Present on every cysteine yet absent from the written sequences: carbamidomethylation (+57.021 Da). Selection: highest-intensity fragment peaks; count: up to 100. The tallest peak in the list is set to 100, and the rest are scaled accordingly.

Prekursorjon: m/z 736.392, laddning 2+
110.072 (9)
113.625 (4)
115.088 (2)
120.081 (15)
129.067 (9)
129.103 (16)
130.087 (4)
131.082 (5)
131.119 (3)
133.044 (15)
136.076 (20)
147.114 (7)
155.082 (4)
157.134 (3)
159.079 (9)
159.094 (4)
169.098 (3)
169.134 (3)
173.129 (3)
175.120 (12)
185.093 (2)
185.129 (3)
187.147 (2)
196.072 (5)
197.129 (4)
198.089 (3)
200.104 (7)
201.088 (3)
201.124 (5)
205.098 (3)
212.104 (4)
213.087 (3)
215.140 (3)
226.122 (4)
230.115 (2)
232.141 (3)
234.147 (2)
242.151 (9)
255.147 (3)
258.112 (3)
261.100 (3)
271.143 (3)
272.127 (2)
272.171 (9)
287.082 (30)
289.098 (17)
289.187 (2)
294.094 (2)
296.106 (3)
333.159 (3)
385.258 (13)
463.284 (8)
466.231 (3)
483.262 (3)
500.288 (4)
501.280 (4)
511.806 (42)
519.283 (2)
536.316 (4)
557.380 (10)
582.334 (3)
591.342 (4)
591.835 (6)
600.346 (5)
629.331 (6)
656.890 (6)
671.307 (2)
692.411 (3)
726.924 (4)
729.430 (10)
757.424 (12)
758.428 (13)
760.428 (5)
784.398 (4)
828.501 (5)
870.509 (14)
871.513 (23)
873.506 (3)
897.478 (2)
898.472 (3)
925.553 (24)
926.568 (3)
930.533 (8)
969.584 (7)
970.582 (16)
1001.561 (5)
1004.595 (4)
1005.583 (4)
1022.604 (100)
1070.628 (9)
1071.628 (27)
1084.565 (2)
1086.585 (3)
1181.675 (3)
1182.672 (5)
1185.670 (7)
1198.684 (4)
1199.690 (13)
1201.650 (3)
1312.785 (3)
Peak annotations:
b2 129.067
y1-18 129.103
y1-17 130.087
y1 147.114
b3 200.104
y2 234.147
b4 271.143
y10^2+ 501.280
y5 519.283
y6-18 629.331
y7 760.428
y8 873.506
y9 930.533
y10 1001.561
y12 1201.650
Possible peptides:
- GAAAEAAGILQDAVSK (0.90)
Molecular formula: C62H106N18O23 | Intensity explained: 11% | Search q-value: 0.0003 | Protein: Huntingtin-interacting protein 1-related protein (HIP1R, O75146) | Position in protein: 626-641 | Taxon: Homo sapiens | Observed mass: 1470.769 Da

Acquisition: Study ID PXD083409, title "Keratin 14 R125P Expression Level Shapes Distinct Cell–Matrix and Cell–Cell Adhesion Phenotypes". Source species: Homo sapiens. Cells grown 72 h, crosslinked with DTBP, lysed in RIPA, cell bodies washed off, adhesion complexes scraped, acetone-precipitated, in-gel trypsin digested; nanoLC-MS/MS (UltiMate 3000, Q Exactive HF, 60 min gradient), Mascot/Scaffold spectral counting. Recorded for this sample: material: integrin adhesion complexes from keratinocytes; time: 72 h culture; extract: DTBP-crosslinked integrin adhesion complex isolation, in-gel trypsin digestion. Enzymatic digestion was performed using trypsin. Instrument | Q Exactive HF.